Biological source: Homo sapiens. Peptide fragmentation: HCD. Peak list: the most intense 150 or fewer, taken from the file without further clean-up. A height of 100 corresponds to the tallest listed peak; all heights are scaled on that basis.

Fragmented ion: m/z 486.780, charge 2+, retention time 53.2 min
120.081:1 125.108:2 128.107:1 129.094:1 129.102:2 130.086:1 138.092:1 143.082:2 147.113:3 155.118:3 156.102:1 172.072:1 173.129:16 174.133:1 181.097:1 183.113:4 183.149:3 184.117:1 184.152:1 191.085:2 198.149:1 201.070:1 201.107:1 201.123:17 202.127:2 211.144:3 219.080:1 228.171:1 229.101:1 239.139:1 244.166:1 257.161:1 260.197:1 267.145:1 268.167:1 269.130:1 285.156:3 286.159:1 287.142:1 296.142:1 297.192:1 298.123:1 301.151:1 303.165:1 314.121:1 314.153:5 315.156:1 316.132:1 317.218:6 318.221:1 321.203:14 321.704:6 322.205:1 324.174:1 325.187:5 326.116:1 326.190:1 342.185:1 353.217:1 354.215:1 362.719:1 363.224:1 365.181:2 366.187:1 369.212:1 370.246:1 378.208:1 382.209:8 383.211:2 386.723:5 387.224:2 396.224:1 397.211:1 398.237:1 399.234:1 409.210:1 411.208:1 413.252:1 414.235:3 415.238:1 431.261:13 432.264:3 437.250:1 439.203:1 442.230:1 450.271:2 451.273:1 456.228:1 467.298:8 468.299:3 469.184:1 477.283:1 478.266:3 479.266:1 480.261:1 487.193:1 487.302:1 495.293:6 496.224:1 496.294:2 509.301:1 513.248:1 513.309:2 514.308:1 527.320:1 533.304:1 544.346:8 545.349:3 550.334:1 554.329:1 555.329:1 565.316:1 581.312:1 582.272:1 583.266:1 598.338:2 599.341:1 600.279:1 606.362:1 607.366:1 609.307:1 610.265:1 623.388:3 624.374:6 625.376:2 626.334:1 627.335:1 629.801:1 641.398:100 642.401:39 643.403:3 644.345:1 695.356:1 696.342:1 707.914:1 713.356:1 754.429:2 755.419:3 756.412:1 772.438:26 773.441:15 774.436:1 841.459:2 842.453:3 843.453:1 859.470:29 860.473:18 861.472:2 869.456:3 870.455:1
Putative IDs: {"LSMPLNGLK": 0.99}
Modifications: none | Cleavages seen: 8 of 8 | Species: Homo sapiens | Observed mass: 971.545 Da | Residues the ladder does not order: none
Peak assignments:
y6 641.398
y6+i 642.401
y8 859.470
y7 772.438
y8+i 860.473
b2 201.123
a2 173.129
y7+i 773.441
y6^2 321.203
y4 431.261
y5 544.346
PLNG internal 382.209
PLNGL internal 495.293
y6^2+i 321.704
y6-NH3 624.374
y3 317.218
PLN internal 325.187
y7^2 386.723
b3-H2O 314.153
b2-H2O 183.113
LNG internal 285.156
parent-NH3^2 478.266
y1 147.113
PL-CO internal 183.149
y4-NH3 414.235
y6+2i 643.403
y4+i 432.264
PL internal 211.144
y7-NH3 755.419
y5+i 545.349
y8-H2O 841.459
y1-H2O 129.102
y7^2+i 387.224
y8+2i 861.472
SM-CO internal 191.085
b2+i 202.127
PLNGL internal+i 496.294
y6-NH3+i 625.376
PLNG internal+i 383.211
y1-NH3 130.086
a2+i 174.133
LNG internal+i 286.159
PLN internal+i 326.190
NG internal 172.072
MP-CO internal 201.107
y2 260.197
MPL internal 342.185
y3+i 318.221
y4-NH3+i 415.238
y5-NH3 527.320
b3-H2O+i 315.156
MP internal 229.101
SM internal 219.080
MPLN internal 456.228
b4-H2O 411.208
SM-H2O internal 201.070
SMP internal 316.132
b7-H2O 695.356
y6^2+2i 322.205
b2-H2O+i 184.117
LNGL internal 398.237
PL-CO internal+i 184.152
y7-NH3^2 378.208
b7-NH3 696.342
y4-H2O 413.252
SMP-H2O internal 298.123